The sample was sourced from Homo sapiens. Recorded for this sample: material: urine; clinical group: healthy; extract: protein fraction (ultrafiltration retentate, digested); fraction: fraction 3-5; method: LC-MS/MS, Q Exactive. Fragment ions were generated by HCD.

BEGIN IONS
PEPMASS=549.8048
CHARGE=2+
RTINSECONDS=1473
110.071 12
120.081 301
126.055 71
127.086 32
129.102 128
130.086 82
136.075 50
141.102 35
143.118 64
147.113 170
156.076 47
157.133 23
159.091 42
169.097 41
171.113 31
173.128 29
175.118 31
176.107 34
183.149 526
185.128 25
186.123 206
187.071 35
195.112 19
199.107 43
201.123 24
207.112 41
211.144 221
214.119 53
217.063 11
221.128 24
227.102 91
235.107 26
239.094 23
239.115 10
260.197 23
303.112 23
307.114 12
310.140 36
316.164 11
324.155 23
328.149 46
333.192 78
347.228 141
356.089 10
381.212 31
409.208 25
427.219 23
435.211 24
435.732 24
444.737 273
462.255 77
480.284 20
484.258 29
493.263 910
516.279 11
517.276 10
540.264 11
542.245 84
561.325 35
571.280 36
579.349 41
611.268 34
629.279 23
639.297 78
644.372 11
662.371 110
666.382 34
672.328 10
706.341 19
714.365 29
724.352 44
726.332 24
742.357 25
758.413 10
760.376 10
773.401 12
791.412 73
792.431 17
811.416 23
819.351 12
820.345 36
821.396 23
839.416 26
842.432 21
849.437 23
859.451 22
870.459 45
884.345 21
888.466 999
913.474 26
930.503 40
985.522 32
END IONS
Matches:
- LPPETVDSLK, 99%
Chemical formula: C49H83N11O17
Bonds covered: 9 of 9
Organism: Homo sapiens
Observed mass: 1097.595 Da
Fragment ions:
y1-H2O	129.102
y1-NH3	130.086
y1	147.113
int. TV-CO	173.128
a2	183.149
int. PP	195.112
int. PE-CO	199.107
int. TV	201.123
b2	211.144
int. PE	227.102
y2	260.197
int. PET-H2O	310.140
int. PPE	324.155
int. PET	328.149
y3	347.228
int. PETV	427.219
y8-H2O 2+	435.732
y8 2+	444.737
y4	462.255
y9-H2O 2+	484.258
y9 2+	493.263
int. PETVD	542.245
y5	561.325
int. PETVDS	629.279
int. PPETVD	639.297
y6	662.371
y7-H2O	773.401
y7	791.412
a8	811.416
b8-H2O	821.396
b8	839.416
y8-H2O	870.459
y8	888.466
y9	985.522